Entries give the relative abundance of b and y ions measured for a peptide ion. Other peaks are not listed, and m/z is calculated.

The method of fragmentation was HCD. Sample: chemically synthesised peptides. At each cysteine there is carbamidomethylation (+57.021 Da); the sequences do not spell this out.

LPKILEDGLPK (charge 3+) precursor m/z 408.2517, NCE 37
147.113	16 <y1+>
211.144	2 <b2+>
244.166	100 <y2+>
339.239	21 <b3+>
357.250	3 <y3+>
414.271	12 <y4+>
452.323	7 <b4+>
506.806	2 <y9++>
529.298	7 <y5+>
658.341	6 <y6+>
771.425	11 <y7+>
866.498	5 <b8+>
884.509	10 <y8+>
1012.604	3 <y9+>

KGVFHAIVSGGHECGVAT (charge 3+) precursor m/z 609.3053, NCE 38
120.066	100 <y1+>
186.124	3 <b2+>
191.103	33 <y2+>
285.163	41 <b5++>
285.192	6 <b3+>
320.682	32 <b6++>
377.224	14 <b7++>
426.758	5 <b8++>
432.261	23 <b4+>
470.274	2 <b9++>
527.296	5 <b11++>
569.319	37 <b5+>
595.825	24 <b12++>
640.357	48 <b6+>
660.346	26 <b13++>
740.362	18 <b14++>
753.441	20 <b7+>
768.872	25 <b15++>
818.407	4 <b16++>
852.509	9 <b8+>
1053.584	19 <b11+>

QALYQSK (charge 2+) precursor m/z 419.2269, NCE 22
147.113	22 <y1+>
200.103	11 <b2+>
234.145	38 <y2+>
263.137	2 <y4++>
313.187	5 <b3+>
319.679	37 <y5++>
362.203	52 <y3+>
476.250	3 <b4+>
525.267	100 <y4+>
638.351	50 <y5+>
691.341	3 <b6+>
709.388	13 <y6+>

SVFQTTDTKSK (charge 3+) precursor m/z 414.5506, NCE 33
147.113	38 <y1+>
187.108	45 <b2+>
232.147	12 <y4++>
234.145	47 <y2+>
334.176	3 <b3+>
340.185	14 <y6++>
362.240	27 <y3+>
390.709	5 <y7++>
454.738	2 <y8++>
463.287	58 <y4+>
528.272	3 <y9++>
578.314	42 <y5+>
679.362	44 <y6+>
780.410	100 <y7+>
908.468	6 <y8+>

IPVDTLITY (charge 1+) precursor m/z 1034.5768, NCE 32
211.144	16 <b2+>
283.129	5 <y2+>
310.213	10 <b3+>
425.239	23 <b4+>
526.287	100 <b5+>
639.371	51 <b6+>
752.455	6 <b7+>
853.503	1 <b8+>

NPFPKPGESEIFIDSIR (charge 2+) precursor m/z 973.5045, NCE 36
175.119	16 <y1+>
212.103	20 <b2+>
288.203	3 <y2+>
359.171	24 <b3+>
375.235	56 <y3+>
456.224	1 <b4+>
490.262	6 <y4+>
603.346	6 <y5+>
681.849	12 <y12++>
745.896	6 <y13++>
750.414	12 <y6+>
794.422	4 <y14++>
863.499	15 <y7+>
867.957	2 <y15++>
916.483	2 <y16++>
992.541	5 <y8+>
1079.573	17 <y9+>
1208.616	4 <y10+>
1265.637	15 <y11+>
1362.690	100 <y12+>
1490.785	8 <y13+>
1587.838	39 <y14+>
1734.906	4 <y15+>

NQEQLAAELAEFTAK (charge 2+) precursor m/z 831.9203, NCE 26
147.113	3 <y1+>
218.150	7 <y2+>
243.109	67 <b2+>
319.198	13 <y3+>
372.151	37 <b3+>
466.266	15 <y4+>
500.210	33 <b4+>
595.309	17 <y5+>
613.294	30 <b5+>
666.346	25 <y6+>
684.331	14 <b6+>
755.368	6 <b7+>
774.899	2 <y14++>
779.430	24 <y7+>
884.411	5 <b8+>
908.472	33 <y8+>
979.509	73 <y9+>
997.495	3 <b9+>
1050.547	100 <y10+>
1068.532	2 <b10+>
1163.631	50 <y11+>
1197.575	2 <b11+>
1291.689	33 <y12+>
1420.732	39 <y13+>

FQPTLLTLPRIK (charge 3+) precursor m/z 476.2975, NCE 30
147.113	4 <y1+>
208.653	1 <y3++>
257.179	5 <y4++>
276.134	55 <b2+>
364.245	2 <y6++>
420.787	7 <y7++>
477.329	6 <y8++>
513.351	79 <y4+>
527.853	9 <y9++>
576.379	100 <y10++>
587.319	7 <b5+>
626.435	27 <y5+>
727.482	81 <y6+>
840.567	43 <y7+>
953.651	32 <y8+>
1054.698	17 <y9+>

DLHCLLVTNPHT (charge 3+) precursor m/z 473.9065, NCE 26
120.066	2 <y1+>
229.118	1 <b2+>
257.124	17 <y2+>
285.138	8 <y5++>
320.150	6 <b5++>
334.672	9 <y6++>
354.177	52 <y3+>
366.177	6 <b3+>
376.692	13 <b6++>
391.214	1 <y7++>
426.226	3 <b7++>
468.220	24 <y4+>
476.750	4 <b8++>
526.208	15 <b4+>
569.268	100 <y5+>
596.301	2 <y10++>
639.292	87 <b5+>
668.336	66 <y6+>
752.376	80 <b6+>
781.420	4 <y7+>
851.444	10 <b7+>

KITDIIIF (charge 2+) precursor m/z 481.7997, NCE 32
166.086	98 <y1+>
242.186	7 <b2+>
279.170	29 <y2+>
458.261	25 <b4+>
571.345	83 <b5+>
684.429	100 <b6+>
797.513	8 <b7+>

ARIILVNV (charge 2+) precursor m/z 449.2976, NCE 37
118.086	31 <y1+>
228.146	12 <b2+>
232.129	13 <y2+>
341.230	13 <b3+>
454.314	42 <b4+>
567.398	100 <b5+>
666.466	24 <b6+>
780.509	18 <b7+>

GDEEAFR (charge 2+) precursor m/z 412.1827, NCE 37
173.056	33 <b2+>
175.119	100 <y1+>
302.098	2 <b3+>
322.187	47 <y2+>
393.224	92 <y3+>
522.267	53 <y4+>
651.310	30 <y5+>

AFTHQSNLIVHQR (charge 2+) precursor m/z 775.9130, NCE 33
175.119	24 <y1+>
219.113	17 <b2+>
303.178	27 <y2+>
320.160	4 <b3+>
440.236	58 <y3+>
457.219	27 <b4+>
539.305	56 <y4+>
547.807	6 <y9++>
585.278	26 <b5+>
616.336	64 <y10++>
652.389	27 <y5+>
666.860	35 <y11++>
672.310	7 <b6+>
688.857	1 <b12++>
740.394	7 <y12++>
765.473	14 <y6+>
786.353	8 <b7+>
879.516	25 <y7+>
899.437	15 <b8+>
966.548	100 <y8+>
1012.521	11 <b9+>
1094.607	82 <y9+>
1111.589	10 <b10+>
1231.665	16 <y10+>
1248.648	4 <b11+>
1332.713	7 <y11+>
1376.707	3 <b12+>

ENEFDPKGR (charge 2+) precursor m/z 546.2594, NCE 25
175.119	2 <y1+>
229.148	7 <y4++>
232.140	9 <y2+>
244.093	15 <b2+>
360.195	7 <y6++>
360.235	1 <y3+>
373.135	17 <b3+>
424.717	13 <y7++>
457.288	100 <y4+>
481.738	21 <y8++>
520.204	2 <b4+>
572.315	27 <y5+>
635.231	13 <b5+>
719.383	30 <y6+>
848.426	17 <y7+>